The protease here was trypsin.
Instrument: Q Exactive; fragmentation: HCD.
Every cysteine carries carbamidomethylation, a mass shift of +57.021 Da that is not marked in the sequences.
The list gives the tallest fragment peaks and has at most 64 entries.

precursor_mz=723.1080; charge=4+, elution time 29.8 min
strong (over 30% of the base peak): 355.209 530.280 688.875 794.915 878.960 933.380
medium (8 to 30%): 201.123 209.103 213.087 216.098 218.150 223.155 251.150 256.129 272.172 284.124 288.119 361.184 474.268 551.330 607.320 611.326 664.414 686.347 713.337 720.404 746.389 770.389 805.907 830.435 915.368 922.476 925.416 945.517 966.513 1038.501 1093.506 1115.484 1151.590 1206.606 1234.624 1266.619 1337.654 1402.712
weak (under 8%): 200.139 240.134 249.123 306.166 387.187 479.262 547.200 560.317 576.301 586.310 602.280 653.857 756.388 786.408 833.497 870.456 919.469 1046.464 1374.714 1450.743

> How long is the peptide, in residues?
27 residues in total.

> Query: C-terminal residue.
It is lysine (K).

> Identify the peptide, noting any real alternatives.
{"VTGETNTDDLSPAPDAWSRPDIPVHAK": "almost certain, 99%"}

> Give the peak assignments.
200.139 y2-H2O | 201.123 b2 | 209.103 int HA | 213.087 int PD | 216.098 int TN | 218.150 y2 | 240.134 b3-H2O | 256.129 int SPA | 284.124 int APD | 288.119 int TGE | 355.209 y3 | 387.187 b4 | 530.280 y14(3+) | 551.330 y5 | 560.317 y10(2+) | 586.310 y16(3+) | 602.280 b6 | 664.414 y6 | 688.875 y12(2+) | 713.337 int PDAWSR | 746.389 y13(2+) | 786.408 y14-NH3(2+) | 794.915 y14(2+) | 830.435 y15(2+) | 878.960 y16(2+) | 915.368 b9-H2O | 922.476 y17(2+) | 933.380 b9 | 1046.464 b10 | 1115.484 b11-H2O